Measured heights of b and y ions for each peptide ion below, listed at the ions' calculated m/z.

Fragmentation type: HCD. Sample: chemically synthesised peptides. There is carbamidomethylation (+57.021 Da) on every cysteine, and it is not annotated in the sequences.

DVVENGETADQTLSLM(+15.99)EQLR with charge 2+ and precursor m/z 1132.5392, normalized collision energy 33
175.119	38	y1
215.103	100	b2
314.171	28	b3
416.262	22	y3
443.214	29	b4
692.340	30	y5
805.424	28	y6
892.456	72	y7
1106.587	25	y9
1234.646	28	y10
1349.673	50	y11
1420.710	27	y12
1521.758	26	y13

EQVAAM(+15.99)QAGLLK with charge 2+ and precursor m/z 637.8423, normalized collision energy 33
147.113	45	y1
258.108	100	b2
260.197	24	y2
357.177	14	b3
373.281	9	y3
388.720	8	y7^2+
424.239	8	y8^2+
430.302	35	y4
501.340	33	y5
573.321	3	y11^2+
629.398	22	y6
776.433	31	y7
847.471	62	y8
918.508	85	y9
1017.576	44	y10

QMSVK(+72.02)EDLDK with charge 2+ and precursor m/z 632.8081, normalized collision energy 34
147.113	100	y1
260.106	15	b2
262.140	58	y2
375.224	39	y3
490.251	35	y4
619.293	51	y5
646.323	25	b5
775.365	49	b6
819.409	80	y6
918.478	15	y7
1005.510	33	y8

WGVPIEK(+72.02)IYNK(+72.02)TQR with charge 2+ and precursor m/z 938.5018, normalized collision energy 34
175.119	52	y1
244.108	67	b2
303.178	7	y2
343.176	8	b3
404.225	11	y3
604.341	14	y4
718.384	31	y5
767.417	14	y11^2+
881.448	100	y6
994.532	67	y7
1194.648	51	y8
1323.690	78	y9
1436.774	17	y10
1533.827	94	y11

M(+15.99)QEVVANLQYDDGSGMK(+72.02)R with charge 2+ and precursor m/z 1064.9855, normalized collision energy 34
175.119	30	y1
276.101	74	b2
405.144	100	b3
504.212	49	b4
563.297	13	y4
603.281	10	b5
707.350	85	y6
822.377	43	y7
937.404	25	y8
1100.468	35	y9
1228.526	31	y10
1341.610	30	y11
1455.653	25	y12
1526.690	61	y13
1625.759	38	y14
1724.827	11	y15

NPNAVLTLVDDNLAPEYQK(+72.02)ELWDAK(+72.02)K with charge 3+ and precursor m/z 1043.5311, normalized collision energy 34
147.113	90	y1
212.103	26	b2
347.229	48	y2
397.183	31	b4
418.266	33	y3
496.251	45	b5
533.293	59	y4
710.383	30	b7
719.372	57	y5
839.920	49	y12^2+
961.499	62	y7
1153.563	38	y18^2+
1161.615	38	y8
1452.737	27	y10
1678.832	100	y12

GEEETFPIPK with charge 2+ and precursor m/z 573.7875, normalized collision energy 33
147.113	34	y1
187.071	41	b2
244.166	100	y2
316.114	7	b3
357.250	3	y3
445.157	2	b4
454.302	33	y4
601.371	15	y5
702.419	16	y6
831.461	18	y7
960.504	16	y8

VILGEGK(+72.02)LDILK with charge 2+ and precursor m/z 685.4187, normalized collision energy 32
147.113	35	y1
213.160	100	b2
260.197	10	y2
326.244	10	b3
373.281	6	y3
383.265	1	b4
429.768	4	y7^2+
488.308	16	y4
494.290	1	y8^2+
499.282	3	b9^2+
579.342	28	y10^2+
601.392	21	y5
801.508	20	y6
858.529	38	y7
987.572	12	y8
997.556	1	b9
1044.594	67	y9
1110.641	2	b10
1157.678	63	y10
1270.762	1	y11